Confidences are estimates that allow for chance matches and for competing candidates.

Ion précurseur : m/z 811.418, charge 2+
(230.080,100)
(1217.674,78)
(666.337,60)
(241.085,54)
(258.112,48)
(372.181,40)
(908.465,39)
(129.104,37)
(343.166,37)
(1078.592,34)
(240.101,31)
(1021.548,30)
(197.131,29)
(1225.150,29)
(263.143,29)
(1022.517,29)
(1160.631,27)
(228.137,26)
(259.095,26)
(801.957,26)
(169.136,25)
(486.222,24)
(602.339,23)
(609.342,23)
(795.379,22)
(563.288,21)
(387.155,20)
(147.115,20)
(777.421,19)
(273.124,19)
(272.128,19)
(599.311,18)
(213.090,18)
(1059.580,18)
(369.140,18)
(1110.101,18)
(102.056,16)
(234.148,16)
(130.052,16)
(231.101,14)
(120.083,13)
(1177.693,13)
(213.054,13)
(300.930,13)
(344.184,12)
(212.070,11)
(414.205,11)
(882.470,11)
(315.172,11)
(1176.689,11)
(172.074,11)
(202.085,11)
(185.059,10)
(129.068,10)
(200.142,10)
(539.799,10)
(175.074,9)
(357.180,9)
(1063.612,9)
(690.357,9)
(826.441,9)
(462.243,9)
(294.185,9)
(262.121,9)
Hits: {"SSTEPVLMTITWEK": "99%"}
Modified residues: none; Theoretical neutral mass: 1620.8069 Da; Share of listed intensity explained: 26%; Backbone bonds with an ion: 8 of 13; Specificity: one end was not made by the enzyme; Order not fixed by the main ion series: T3-E4, P5-V6, T9-I10, W12-E13
Identified fragments: 102.056 imm E | 129.104 y1-H2O | 147.115 y1 | 175.074 b2 | 258.112 b3-H2O | 387.155 b4-H2O | 462.243 y3 | 563.288 y4 | 609.342 y10^2 | 777.421 y6 | 908.465 y7 | 1021.548 y8 | 1217.674 y10

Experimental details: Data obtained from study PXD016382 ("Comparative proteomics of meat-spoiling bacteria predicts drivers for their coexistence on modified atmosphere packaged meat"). Proteolysis: trypsin. The peptide ions were fragmented by HCD; the mass spectrometer was Q Exactive HF-X.